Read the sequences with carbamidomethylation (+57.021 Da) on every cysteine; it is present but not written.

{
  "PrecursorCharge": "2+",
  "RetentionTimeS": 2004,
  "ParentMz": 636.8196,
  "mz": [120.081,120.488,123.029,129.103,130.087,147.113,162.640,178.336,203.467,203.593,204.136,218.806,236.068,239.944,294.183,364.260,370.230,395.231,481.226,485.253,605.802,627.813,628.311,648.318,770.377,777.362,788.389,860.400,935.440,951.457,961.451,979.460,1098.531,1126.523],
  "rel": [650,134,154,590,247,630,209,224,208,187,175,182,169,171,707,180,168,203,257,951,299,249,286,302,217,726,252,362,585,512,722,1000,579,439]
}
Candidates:
1. RVNDYETTFK (99%)
Chemical formula: C56H85N15O19
Mass error: +7.9 ppm
Matched intensity: 78%
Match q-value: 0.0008
Observed mass: 1271.625 Da
Annotation:
* 120.081 = immonium F
* 129.103 = y1-H2O
* 130.087 = y1-NH3
* 147.113 = y1
* 294.183 = y2
* 370.230 = b3
* 395.231 = y3
* 481.226 = b8-H2O++
* 485.253 = b4
* 627.813 = p-H2O++
* 628.311 = p-NH3++
* 648.318 = b5
* 770.377 = y6-H2O
* 777.362 = b6
* 788.389 = y6
* 860.400 = b7-H2O
* 951.457 = a8
* 961.451 = b8-H2O
* 979.460 = b8
* 1098.531 = y9-H2O
* 1126.523 = b9

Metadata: The digesting enzyme was trypsin. Instrument: Orbitrap Fusion Lumos; fragmentation: HCD.